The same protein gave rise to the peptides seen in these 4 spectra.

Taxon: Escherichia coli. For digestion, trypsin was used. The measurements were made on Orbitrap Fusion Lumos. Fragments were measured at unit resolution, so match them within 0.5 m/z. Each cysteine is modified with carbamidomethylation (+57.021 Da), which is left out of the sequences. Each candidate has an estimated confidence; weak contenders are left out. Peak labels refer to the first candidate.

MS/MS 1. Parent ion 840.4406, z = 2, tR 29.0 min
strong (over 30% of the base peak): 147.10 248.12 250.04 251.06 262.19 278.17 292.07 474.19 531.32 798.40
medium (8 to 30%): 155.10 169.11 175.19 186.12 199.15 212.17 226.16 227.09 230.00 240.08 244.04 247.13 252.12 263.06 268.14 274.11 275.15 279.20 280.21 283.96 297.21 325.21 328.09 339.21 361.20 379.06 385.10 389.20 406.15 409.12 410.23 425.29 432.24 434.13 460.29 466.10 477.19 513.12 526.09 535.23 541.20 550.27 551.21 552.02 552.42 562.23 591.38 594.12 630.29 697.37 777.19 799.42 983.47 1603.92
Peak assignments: 147.10 [y1], 248.12 [y2], 274.11 [b2-18], 292.07 [b2], 389.20 [b3-17], 406.15 [b3], 474.19 [y4], 531.32 [y5], 541.20 [a4], 551.21 [b4-18], 630.29 [y6], 697.37 [b5], 798.40 [y8], 799.42 [y8 iso1], 983.47 [y10]
Possible peptides:
- KYNYKGQPAVGPETK (confidence 99%)

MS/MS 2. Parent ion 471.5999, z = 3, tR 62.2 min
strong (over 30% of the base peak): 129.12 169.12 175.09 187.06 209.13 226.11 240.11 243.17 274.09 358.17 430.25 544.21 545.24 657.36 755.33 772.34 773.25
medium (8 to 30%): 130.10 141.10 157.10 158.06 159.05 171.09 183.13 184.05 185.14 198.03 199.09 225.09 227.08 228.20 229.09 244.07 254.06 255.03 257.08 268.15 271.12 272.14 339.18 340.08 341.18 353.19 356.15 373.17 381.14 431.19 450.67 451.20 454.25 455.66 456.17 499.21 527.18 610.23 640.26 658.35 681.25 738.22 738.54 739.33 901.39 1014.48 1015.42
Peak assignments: 159.05 [a2], 175.09 [y1], 187.06 [b2], 257.08 [y2-17 or b5^2+], 268.15 [b3-18], 274.09 [y2], 356.15 [y3-17], 373.17 [y3], 381.14 [b4-18], 430.25 [y4], 431.19 [y4 iso1], 451.20 [y8^2+], 544.21 [y5], 545.24 [y5 iso1], 657.36 [y6], 658.35 [y6 iso1], 772.34 [y7], 773.25 [y7 iso1], 1014.48 [y9]
Possible peptides:
- EGVINKDINGVVR (confidence 99%)

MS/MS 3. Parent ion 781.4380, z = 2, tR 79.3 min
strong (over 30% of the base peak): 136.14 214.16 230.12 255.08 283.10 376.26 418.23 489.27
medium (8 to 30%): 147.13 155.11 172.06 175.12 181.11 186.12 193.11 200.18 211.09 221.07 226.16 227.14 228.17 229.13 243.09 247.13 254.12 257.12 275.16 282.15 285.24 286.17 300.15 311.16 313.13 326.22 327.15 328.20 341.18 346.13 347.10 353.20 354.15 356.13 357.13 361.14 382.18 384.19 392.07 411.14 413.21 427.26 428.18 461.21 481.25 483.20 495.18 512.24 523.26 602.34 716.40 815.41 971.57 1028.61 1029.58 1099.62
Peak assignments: 147.13 [y1], 193.11 [a2], 221.07 [b2], 257.12 [y2-18], 275.16 [y2], 376.26 [y3], 392.07 [b4], 489.27 [y4], 602.34 [y5], 716.40 [y6], 815.41 [y7], 971.57 [y9], 1028.61 [y10], 1029.58 [y10 iso1], 1099.62 [y11]
Possible peptides:
- YGNGAAGGVVNIITKK (confidence 99%)

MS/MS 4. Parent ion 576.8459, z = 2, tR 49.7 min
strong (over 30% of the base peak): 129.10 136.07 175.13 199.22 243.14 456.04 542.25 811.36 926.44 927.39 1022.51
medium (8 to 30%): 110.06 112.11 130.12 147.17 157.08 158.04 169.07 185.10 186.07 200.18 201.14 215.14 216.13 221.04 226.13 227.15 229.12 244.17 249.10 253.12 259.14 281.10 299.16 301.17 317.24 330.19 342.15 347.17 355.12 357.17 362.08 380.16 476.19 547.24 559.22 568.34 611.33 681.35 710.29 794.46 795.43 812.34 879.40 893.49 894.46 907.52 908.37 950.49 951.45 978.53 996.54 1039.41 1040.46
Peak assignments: 157.08 [y1-18], 175.13 [y1], 215.14 [a2], 229.12 [y2-17], 243.14 [b2 or y5^2+], 299.16 [y3-18], 317.24 [y3], 342.15 [b3], 456.04 [y9^2+], 542.25 [y6], 611.33 [b5], 681.35 [y7-17], 794.46 [y8-17], 795.43 [y8-17 iso1], 811.36 [y8], 812.34 [y8 iso1], 893.49 [y9-17], 894.46 [y9-17 iso1], 907.52 [b9], 950.49 [a10], 978.53 [b10], 1022.51 [y10-17], 1039.41 [y10], 1040.46 [y10 iso1]
Possible peptides:
- IEVLRGPAAAR (confidence 99%)

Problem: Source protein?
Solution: Ferrienterobactin receptor (fepA, P05825).

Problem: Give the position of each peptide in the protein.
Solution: IEVLRGPAAAR (144-154), YGNGAAGGVVNIITKK (155-170), EGVINKDINGVVR (248-260), KYNYKGQPAVGPETK (657-671).

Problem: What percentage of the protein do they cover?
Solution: The covered part amounts to 55 of 746 residues (7%).